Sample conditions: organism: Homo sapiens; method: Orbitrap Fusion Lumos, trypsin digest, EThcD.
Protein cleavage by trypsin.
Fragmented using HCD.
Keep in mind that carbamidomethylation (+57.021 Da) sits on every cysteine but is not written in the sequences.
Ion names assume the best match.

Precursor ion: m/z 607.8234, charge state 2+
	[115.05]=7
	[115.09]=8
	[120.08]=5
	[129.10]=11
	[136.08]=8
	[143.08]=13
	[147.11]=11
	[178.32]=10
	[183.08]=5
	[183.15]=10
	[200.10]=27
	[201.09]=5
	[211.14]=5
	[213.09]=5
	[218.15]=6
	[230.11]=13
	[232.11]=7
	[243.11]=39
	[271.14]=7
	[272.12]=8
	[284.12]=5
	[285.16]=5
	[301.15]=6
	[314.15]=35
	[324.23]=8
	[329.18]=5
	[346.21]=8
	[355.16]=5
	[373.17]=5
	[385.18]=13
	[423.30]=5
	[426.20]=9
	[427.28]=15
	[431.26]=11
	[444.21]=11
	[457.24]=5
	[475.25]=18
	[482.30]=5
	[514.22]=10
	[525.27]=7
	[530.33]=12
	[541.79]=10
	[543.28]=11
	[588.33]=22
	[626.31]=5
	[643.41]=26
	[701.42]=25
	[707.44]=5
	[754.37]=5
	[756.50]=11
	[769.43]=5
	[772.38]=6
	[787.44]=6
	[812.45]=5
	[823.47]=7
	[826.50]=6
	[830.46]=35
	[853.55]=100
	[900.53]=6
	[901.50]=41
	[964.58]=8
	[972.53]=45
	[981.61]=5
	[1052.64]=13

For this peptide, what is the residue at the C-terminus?
The residue is lysine (K).

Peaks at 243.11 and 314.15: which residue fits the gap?
Gap of 71.04 observed, consistent with residue mass 71.04 for alanine (A).

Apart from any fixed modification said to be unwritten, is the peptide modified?
Yes. Reportable: carbamylation on the N-terminus.

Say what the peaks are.
115.05 [b1], 115.09 [int. AA-CO], 129.10 [y1-H2O], 143.08 [int. AA], 147.11 [y1], 183.08 [int. AE-H2O], 200.10 [int. QA], 201.09 [int. AE], 218.15 [y2], 243.11 [b2], 271.14 [int. QAA], 272.12 [int. AAE], 314.15 [b3], 329.18 [y3-NH3], 346.21 [y3], 385.18 [b4], 457.24 [y4-H2O], 475.25 [y4], 514.22 [b5], 541.79 [y10-H2O++], 588.33 [y5], 701.42 [y6], 812.45 [y7-H2O], 830.46 [y7], 901.50 [y8], 972.53 [y9]

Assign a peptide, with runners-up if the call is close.
[Carbamyl]-AQAAEIIEQAK [0.90]

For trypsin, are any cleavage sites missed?
No missed sites.

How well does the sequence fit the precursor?
The deviation from the calculated m/z of 607.8224 is +1.6 ppm.

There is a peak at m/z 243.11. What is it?
Identity of m/z 243.11: b2 - the first 2 residues (AQ), charge 1+.

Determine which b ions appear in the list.
b1, b2, b3, b4 and b5.